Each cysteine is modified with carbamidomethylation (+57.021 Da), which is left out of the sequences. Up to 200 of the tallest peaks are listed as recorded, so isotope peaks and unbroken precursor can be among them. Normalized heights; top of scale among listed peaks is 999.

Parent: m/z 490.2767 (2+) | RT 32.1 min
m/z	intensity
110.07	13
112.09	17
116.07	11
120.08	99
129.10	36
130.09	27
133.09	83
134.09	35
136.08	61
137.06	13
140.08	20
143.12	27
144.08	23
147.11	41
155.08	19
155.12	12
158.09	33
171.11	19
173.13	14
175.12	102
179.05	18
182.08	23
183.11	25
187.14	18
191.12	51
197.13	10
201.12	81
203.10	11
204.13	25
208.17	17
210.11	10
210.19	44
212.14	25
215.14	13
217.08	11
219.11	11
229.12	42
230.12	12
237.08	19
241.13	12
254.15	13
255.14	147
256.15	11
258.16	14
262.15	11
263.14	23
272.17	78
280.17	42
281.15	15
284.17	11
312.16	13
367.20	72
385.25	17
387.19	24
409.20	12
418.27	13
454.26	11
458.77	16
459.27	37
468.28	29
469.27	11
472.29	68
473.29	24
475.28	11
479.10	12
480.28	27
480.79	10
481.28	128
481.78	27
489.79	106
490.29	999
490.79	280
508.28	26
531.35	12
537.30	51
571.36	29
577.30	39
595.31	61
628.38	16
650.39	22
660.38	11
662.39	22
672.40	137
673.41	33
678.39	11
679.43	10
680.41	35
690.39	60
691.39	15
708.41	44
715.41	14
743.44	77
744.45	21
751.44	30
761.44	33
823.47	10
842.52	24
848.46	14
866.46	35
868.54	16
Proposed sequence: IDTLGIYGK (very high, 99%)
Modified residues: none
Mass error: +0.3 ppm
Bond coverage: 8 of 8
Protein: Galectin-8 (LGALS8, O00214)
Location: 135-143
Organism: Homo sapiens
Stretches of unproven order: none
Fragment ions: y1-H2O 129.10, y1-NH3 130.09, immonium Y 136.08, y1 147.11, a2 201.12, y2 204.13, b2 229.12, b2 isotope 230.12, b3-H2O 312.16, y3 367.20, int(DTLG) 387.19, y4 480.28, precursor-H2O^2 481.28, precursor-H2O^2 isotope 481.78, y5 537.30, y6 650.39, y7 751.44, y8-H2O 848.46, y8 866.46

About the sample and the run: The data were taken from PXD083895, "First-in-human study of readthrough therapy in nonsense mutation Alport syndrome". Species: Homo sapiens. The sample: material: laser-microdissected glomeruli from FFPE kidney biopsy. enzyme=trypsin. The peptide ions were fragmented by HCD; the mass spectrometer was Orbitrap Fusion Lumos.